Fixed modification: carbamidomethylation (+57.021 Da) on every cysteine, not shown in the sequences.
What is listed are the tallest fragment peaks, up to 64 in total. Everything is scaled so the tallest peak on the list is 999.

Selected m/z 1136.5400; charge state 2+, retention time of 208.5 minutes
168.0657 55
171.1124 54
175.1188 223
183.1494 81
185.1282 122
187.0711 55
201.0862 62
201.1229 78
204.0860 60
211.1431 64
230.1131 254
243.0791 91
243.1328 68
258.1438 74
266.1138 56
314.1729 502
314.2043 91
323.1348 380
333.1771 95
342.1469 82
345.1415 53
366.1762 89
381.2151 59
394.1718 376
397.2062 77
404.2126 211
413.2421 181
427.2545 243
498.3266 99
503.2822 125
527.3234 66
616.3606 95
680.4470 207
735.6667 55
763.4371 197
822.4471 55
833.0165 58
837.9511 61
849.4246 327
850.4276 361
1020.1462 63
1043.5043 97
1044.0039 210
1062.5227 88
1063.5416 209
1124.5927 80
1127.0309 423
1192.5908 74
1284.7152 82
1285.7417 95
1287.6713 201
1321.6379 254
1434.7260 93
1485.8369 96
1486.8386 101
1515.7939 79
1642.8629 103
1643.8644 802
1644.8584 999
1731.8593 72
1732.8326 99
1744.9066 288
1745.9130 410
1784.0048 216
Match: Q[Deamidated]GPGAESEDLYDFVFIVAGEK
Posterior probability: 95%
Alternatives: QGPGAESEDLYDFVFIVAGEK via the M+1 peak (5%)
The extra dalton could be deamidation or an isotope peak.
Formula: C103H150N22O36; Calculated monoisotopic mass: 2271.0583 Da; Precursor mass error: +3.1 ppm; Matched intensity: 23%; Backbone bonds with an ion: 10 of 20; Organism: Homo sapiens
Matched peaks for the leading candidate:
ion	m/z
y3	333.1771
y4	404.2126
y5	503.2822
y6	616.3606
y7	763.4371
y10	1124.5927
y11	1287.6713
y13	1515.7939
y15	1731.8593
y19++	1043.5043
b2	187.0711
y2-H2O	258.1438
b3-H2O	266.1138
b4-H2O	323.1348
b5-H2O	394.1718
internal GAES	345.1415
y19++ M+1	1044.0039

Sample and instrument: Source organism: Homo sapiens. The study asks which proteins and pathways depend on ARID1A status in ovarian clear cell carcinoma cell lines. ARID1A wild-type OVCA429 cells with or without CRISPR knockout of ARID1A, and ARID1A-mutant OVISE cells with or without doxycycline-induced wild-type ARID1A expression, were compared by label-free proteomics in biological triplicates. Conditions of this sample: material: cultured cells; medium: RPMI 1640 with 10% fetal calf serum. Proteolysis was carried out with trypsin. Fragmentation type: HCD.